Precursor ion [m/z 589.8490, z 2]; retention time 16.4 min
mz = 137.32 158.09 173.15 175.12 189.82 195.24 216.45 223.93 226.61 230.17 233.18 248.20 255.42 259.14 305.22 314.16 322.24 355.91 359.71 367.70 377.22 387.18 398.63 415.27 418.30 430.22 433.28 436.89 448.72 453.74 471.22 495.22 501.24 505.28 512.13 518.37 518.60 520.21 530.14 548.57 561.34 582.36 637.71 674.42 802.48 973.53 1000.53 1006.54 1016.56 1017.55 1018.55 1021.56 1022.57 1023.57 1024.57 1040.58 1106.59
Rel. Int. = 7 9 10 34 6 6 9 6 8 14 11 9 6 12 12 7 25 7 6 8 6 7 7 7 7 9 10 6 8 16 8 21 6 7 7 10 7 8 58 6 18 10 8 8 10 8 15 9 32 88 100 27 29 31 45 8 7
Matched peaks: 175.12 (y(1)) | 377.22 (y(3)) | 505.28 (y(4)) | 433.28 (b(1)) | 561.34 (b(2)) | 674.42 (b(3)) | 802.48 (b(4)) | 158.09 (y(1)-NH3) | 259.14 (y(2)-NH3) | 305.22 (whole tag)
Best candidate: (tmtpro)-QQLQTTR
Confidence: highly likely, 90%
PTMs: a TMTpro tag on the N-terminus | Elemental formula: C43[13C]7H88N14[15N]2O16 | Matched intensity: 14% | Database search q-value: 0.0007 | Protein: Pre-mRNA-processing factor 19 (Prpf19, Q99KP6) | Position in protein: 94-100 | Order taken from the database: none

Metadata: This sample is of Mus musculus origin. The sample: run type: fraction series; material: cerebellum; fraction: 54. Digested with trypsin. Fragment spectra were generated by HCD and measured on Orbitrap Exploris 480.